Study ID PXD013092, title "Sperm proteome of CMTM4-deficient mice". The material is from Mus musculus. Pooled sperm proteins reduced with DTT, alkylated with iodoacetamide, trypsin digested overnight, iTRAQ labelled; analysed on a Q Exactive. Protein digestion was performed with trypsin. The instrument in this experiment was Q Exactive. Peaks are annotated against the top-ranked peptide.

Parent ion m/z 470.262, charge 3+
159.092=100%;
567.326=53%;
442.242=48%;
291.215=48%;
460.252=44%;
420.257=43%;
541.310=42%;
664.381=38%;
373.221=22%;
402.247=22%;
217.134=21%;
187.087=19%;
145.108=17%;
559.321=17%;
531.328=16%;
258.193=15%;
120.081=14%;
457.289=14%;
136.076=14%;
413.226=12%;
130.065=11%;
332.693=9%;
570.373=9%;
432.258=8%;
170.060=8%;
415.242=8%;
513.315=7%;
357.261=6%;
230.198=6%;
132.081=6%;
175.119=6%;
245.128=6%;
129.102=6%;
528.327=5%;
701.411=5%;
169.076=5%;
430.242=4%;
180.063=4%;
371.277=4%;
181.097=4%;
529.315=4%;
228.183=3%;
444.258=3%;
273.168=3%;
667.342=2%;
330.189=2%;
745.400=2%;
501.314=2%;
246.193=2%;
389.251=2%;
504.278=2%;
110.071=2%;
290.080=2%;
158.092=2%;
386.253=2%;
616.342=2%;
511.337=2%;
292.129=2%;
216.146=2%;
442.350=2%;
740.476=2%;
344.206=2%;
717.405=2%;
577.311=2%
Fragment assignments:
  291.215 y1 +K(+144.10)
  420.257 y2 +E
  567.326 y3 +F
  664.381 y4 +P
  332.693 y4^2
  258.193 b1 +(+144.10)-I
  373.221 b2 +D
  460.252 b3 +S
  559.321 b4 +V
  745.400 b5 +W
  402.247 y2-H2O
  442.242 b3-H2O
  541.310 b4-H2O
  230.198 a1
  432.258 a3
  531.328 a4
  717.405 a5
  217.134 PF-CO internal
  245.128 PF internal
  120.081 immonium F
  159.092 immonium W
  145.108 whole tag
Putative peptide: (+144.10)-IDSVWPFEK(+144.10), high
Modified residues: an iTRAQ 4-plex tag on the N-terminus and an iTRAQ 4-plex tag on K9 | Intensity explained: 74% | Bond coverage: 8 of 8 | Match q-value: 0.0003 | Protein match: Synaptic vesicle membrane protein VAT-1 homolog (Vat1, Q62465) | Position in protein: 371-379 | Organism: Mus musculus | Measured neutral mass: 1407.764 Da | Order not shown by the fragments: none